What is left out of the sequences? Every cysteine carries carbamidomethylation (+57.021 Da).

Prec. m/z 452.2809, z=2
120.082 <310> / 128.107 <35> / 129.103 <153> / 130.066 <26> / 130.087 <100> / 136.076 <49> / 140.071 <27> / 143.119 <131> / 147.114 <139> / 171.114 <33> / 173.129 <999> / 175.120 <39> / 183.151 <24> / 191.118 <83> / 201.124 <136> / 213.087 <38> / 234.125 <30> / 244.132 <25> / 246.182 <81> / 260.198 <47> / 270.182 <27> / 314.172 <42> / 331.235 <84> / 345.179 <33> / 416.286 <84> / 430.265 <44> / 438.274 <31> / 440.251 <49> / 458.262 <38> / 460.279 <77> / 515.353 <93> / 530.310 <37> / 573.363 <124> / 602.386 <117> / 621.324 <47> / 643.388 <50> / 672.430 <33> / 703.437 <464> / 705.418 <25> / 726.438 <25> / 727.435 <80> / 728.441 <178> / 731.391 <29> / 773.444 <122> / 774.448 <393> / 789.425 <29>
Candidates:
1. SITSVGLVK 0.99
Monoisotopic mass: 902.5437 Da | Explained intensity: 54% | Cleavages seen: 6 of 8 | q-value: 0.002 | Precursor neutral mass: 902.547 Da
Peaks accounted for:
m/z 129.103: y1-H2O
m/z 130.087: y1-NH3
m/z 143.119: int(GL-CO)
m/z 147.114: y1
m/z 171.114: int(GL)
m/z 173.129: a2
m/z 201.124: b2
m/z 244.132: int(SVG)
m/z 246.182: y2
m/z 270.182: int(VGL)
m/z 345.179: int(TSVG)
m/z 416.286: y4
m/z 515.353: y5
m/z 602.386: y6
m/z 703.437: y7

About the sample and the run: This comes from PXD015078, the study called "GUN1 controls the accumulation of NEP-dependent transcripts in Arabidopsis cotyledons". Sample from Arabidopsis thaliana. Conditions of this sample: strain: Col-0; genotype: wild type; material: seedlings (cotyledons); treatment: lincomycin; time: 6 days after sowing; extract: soluble protein fraction. Proteolysis was carried out with trypsin. The instrument was Q Exactive.